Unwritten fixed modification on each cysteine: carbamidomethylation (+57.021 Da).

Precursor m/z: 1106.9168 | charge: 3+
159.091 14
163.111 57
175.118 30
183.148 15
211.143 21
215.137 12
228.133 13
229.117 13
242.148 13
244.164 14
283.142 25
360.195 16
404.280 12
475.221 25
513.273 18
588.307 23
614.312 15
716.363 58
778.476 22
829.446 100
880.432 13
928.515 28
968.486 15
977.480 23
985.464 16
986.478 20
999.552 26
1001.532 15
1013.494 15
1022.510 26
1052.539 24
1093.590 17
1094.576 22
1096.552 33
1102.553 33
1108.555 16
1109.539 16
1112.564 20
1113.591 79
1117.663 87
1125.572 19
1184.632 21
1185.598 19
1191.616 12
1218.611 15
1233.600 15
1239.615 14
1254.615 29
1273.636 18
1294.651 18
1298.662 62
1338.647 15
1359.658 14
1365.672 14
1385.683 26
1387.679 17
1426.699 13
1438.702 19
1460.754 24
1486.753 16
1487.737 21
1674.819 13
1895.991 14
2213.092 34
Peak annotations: 175.12 y1, 360.20 y3, 475.22 y4, 588.31 y5, 716.36 y6, 829.45 y7, 928.52 y8, 999.55 y9, 1113.59 y10, 1184.63 y11, 1298.66 y12, 1385.68 y13, 1486.75 y14, 1674.82 y16, 977.48 b8, 1460.75 b12, 1096.55 y10-NH3, 1094.58 b20-H2O(2+), 283.14 a2
Putative IDs:
1) YFPIIDDLKNQIIASTTSNANAVLQIDNAR, probability 0.99
Calculated mass: 3317.7256 Da
Precursor error: +0.9 ppm
Bonds covered: 16 of 29
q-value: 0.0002
Protein: Keratin, type I cytoskeletal 25 (KRT25, Q7Z3Z0)

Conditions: Organism(s): Homo sapiens. Conditions of this sample: material: kidney glomeruli (laser-microdissected, FFPE biopsy); clinical group: minimal change disease. Digestion: trypsin. The instrument used was Q Exactive.